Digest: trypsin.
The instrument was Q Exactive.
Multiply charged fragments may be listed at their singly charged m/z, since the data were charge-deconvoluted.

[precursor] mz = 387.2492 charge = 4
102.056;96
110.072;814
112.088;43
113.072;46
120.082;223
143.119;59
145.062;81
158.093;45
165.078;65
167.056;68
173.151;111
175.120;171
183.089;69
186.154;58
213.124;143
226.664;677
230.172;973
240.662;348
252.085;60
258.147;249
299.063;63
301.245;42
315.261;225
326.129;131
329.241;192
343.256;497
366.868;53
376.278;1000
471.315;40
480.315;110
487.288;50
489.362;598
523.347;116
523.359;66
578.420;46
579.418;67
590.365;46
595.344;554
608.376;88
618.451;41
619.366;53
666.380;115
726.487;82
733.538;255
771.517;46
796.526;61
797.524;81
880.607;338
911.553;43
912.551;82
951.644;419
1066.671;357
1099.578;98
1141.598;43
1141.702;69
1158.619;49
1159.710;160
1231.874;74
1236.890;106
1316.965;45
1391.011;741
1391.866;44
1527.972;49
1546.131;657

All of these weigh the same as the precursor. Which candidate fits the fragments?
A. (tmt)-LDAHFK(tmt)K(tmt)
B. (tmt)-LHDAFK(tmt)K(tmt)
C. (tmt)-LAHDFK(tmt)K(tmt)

B: (tmt)-LHDAFK(tmt)K(tmt).

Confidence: confident
Peak identities:
376.278,y1
733.538,y2
880.607,y3
951.644,y4
1066.671,y5
343.256,b1
480.315,b2
240.662,b2 2+
595.344,b3
666.380,b4
315.261,a1
110.072,imm(H)
120.082,imm(F)
230.172,whole tag